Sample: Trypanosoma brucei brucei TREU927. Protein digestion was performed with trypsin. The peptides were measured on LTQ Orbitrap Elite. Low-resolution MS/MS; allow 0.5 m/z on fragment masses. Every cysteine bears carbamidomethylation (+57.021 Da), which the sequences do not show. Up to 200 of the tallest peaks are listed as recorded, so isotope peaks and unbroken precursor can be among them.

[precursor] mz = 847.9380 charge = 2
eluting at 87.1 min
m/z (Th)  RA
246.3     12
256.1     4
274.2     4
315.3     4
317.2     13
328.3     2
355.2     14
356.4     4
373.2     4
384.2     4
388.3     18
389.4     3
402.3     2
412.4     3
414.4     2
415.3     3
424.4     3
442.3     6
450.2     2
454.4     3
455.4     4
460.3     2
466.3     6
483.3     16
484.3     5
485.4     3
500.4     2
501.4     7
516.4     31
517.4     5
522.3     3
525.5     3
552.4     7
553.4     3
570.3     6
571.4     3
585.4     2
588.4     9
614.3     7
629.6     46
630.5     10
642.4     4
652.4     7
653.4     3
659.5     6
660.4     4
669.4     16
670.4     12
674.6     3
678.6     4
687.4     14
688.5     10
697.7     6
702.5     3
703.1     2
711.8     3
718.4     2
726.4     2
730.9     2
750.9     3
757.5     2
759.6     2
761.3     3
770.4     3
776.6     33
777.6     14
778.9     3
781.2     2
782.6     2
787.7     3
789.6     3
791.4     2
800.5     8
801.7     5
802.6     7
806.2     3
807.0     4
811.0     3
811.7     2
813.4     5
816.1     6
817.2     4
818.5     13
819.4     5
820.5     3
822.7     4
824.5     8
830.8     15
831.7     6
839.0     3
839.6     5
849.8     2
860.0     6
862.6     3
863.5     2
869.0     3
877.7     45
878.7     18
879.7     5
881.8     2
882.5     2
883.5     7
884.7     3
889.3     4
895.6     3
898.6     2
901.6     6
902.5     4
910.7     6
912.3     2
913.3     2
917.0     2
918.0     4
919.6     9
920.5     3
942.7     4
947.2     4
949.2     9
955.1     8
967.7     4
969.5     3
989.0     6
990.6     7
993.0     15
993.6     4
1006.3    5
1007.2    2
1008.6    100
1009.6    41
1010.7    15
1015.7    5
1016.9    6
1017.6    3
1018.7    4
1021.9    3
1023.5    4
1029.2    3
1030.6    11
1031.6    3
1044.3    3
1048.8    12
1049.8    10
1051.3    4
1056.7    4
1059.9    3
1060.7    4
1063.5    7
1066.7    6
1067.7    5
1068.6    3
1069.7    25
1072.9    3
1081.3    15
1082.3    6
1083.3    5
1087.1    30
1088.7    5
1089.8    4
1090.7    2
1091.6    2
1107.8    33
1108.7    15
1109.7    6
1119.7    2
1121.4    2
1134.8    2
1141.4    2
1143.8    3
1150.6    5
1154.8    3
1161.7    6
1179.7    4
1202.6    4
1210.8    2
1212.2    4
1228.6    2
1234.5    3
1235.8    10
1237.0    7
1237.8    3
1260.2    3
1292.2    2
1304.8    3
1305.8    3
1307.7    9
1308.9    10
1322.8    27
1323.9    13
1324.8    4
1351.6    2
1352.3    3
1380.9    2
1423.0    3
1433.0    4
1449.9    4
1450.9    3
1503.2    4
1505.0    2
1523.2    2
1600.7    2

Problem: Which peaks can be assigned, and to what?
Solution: 246.3 = y2 or a2 | 274.2 = b2 | 317.2 = y3 | 355.2 = b3-H2O | 356.4 = b3-H2O 13C | 373.2 = b3 | 388.3 = y4 | 389.4 = y4 13C | 442.3 = b4-H2O | 460.3 = b4 | 516.4 = y5 | 517.4 = y5 13C | 570.3 = b5-H2O | 588.4 = b5 | 629.6 = y6 | 630.5 = y6 13C | 669.4 = b6-H2O | 687.4 = b6 | 776.6 = y7 | 777.6 = y7 13C | 800.5 = b7-H2O | 801.7 = b7-H2O 13C | 818.5 = b7 | 819.4 = b7 13C | 877.7 = y8 | 878.7 = y8 13C | 919.6 = b8 | 920.5 = b8 13C | 990.6 = y9-H2O | 1008.6 = y9 | 1009.6 = y9 13C | 1066.7 = b9 | 1067.7 = b9 13C | 1107.8 = y10 | 1108.7 = y10 13C | 1179.7 = b10 | 1235.8 = y11 | 1237.0 = y11 13C | 1304.8 = y12-H2O | 1307.7 = b11 | 1322.8 = y12 | 1323.9 = y12 13C | 1449.9 = b13 | 1450.9 = b13 13C

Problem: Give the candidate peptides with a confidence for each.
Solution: WSVSQVMTFLQAAAR, 0.99

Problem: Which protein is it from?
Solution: RNA-editing substrate-binding complex 6 protein domain-containing protein (Tb10.6k15.0310, Q389X9), residues 494 to 508.

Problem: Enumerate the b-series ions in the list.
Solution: b2, b3, b4, b5, b6, b7, b8, b9, b10, b11 and b13.